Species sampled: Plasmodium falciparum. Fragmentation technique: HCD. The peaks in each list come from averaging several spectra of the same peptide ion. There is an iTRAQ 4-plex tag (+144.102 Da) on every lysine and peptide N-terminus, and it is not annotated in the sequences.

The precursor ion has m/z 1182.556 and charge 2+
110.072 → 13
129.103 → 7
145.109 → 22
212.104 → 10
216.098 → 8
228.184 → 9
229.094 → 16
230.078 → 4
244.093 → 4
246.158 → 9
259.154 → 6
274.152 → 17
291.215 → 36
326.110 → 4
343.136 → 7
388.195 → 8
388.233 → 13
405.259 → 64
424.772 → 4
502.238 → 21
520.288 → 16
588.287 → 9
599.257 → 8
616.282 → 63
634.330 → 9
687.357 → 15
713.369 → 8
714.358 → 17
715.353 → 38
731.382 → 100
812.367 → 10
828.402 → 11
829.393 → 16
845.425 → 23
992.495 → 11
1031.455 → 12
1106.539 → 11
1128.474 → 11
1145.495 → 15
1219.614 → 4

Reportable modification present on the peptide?
No, none to report.

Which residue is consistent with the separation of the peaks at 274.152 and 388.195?
Subtraction gives 114.043, which matches the residue mass of asparagine (N) (114.043).

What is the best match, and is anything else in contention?
ENNNVNSDNINFNPNDNK (firm)

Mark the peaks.
cleaved tag 145.109
internal-NP 212.104
internal-NN 229.094
internal-DN 230.078
a1 246.158
b1 274.152
y1 291.215
internal-NNN 343.136
b2 388.195
y2-NH3 388.233
y2 405.259
b3 502.238
y3 520.288
a4 588.287
b4-NH3 599.257
b4 616.282
y4 634.330
a5 687.357
y5-H2O 713.369
y5-NH3 714.358
b5 715.353
y5 731.382
b6-NH3 812.367
y6-NH3 828.402
b6 829.393
y6 845.425
y7 992.495
b8 1031.455
y8 1106.539
b9-NH3 1128.474
b9 1145.495
y9 1219.614

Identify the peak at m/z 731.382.
At m/z 731.382: y5, corresponding to the last 5 residues (PNDNK), charge 1+.

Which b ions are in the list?
b1, b2, b3, b4, b5, b6, b8 and b9.